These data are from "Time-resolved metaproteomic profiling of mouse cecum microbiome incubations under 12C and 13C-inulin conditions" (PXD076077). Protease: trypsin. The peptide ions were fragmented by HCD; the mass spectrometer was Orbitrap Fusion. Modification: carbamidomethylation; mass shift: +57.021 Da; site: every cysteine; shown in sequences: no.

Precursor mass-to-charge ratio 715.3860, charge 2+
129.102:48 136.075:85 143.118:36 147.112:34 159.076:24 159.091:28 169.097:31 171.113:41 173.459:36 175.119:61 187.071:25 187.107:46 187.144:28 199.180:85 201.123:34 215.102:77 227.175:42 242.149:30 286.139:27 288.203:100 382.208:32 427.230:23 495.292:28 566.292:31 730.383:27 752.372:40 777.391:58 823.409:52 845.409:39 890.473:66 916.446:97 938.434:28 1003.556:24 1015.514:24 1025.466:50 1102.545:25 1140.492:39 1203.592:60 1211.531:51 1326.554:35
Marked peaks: 175.12 -> y1, 199.18 -> a2, 227.18 -> b2, 286.14 -> int VAD, 730.38 -> y6, 845.41 -> y7, 916.45 -> y8, 1015.51 -> y9, 1102.55 -> y10, 1203.59 -> y11
Leading candidate: LITSVADVINNDR [secure, 99%]
Calculated monoisotopic mass: 1428.7573 Da | Matched intensity: 28% | Bond coverage: 7 of 12 | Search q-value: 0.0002 | Precursor neutral mass: 1428.757 Da